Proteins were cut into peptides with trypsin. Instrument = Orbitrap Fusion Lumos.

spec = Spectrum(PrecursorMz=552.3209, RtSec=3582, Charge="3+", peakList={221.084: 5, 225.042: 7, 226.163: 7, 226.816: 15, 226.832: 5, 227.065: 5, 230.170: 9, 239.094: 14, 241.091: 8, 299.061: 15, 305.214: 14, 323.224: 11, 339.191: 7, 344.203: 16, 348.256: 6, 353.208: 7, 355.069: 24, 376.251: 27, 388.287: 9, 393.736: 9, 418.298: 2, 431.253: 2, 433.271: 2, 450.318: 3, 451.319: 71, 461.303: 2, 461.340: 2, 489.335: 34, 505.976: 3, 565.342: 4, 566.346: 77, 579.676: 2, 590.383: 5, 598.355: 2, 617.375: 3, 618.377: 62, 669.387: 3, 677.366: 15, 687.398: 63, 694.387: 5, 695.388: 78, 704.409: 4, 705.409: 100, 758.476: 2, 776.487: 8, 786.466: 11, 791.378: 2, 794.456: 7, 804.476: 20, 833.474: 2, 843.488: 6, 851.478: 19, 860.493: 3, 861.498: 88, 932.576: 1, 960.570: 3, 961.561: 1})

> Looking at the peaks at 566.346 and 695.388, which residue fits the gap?
Observed 129.042, residue mass 129.043, matched to glutamate (E).

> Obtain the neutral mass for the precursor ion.
A neutral mass of 1653.941 Da follows from (m/z − 1.00728) × 3.

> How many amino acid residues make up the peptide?
10 residues in total.

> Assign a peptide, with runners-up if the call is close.
(+304.21)-ALESVGVEDK(+304.21), 99%

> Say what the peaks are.
- b4, 705.409
- b6, 861.498
- y3, 695.388
- y2, 566.346
- y1, 451.319
- b4-H2O, 687.398
- b3, 618.377
- b2, 489.335
- b1, 376.251
- b5, 804.476
- y5, 851.478
- whole tag, 305.214
- b5-H2O, 786.466
- a5, 776.487
- y1²⁺, 226.163
- y4, 794.456
- y3-H2O²⁺, 339.191
- a1, 348.256
- b6-H2O, 843.488
- a3, 590.383
- b7, 960.570
- a2, 461.340
- y5-H2O, 833.474
- a7, 932.576

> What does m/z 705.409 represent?
At m/z 705.409: b4, corresponding to the first 4 residues (ALES), charge 1+.

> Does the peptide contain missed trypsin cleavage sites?
Missed sites: 0.

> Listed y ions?
y1, y2, y3, y4 and y5.

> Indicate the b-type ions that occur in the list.
b1, b2, b3, b4, b5, b6 and b7.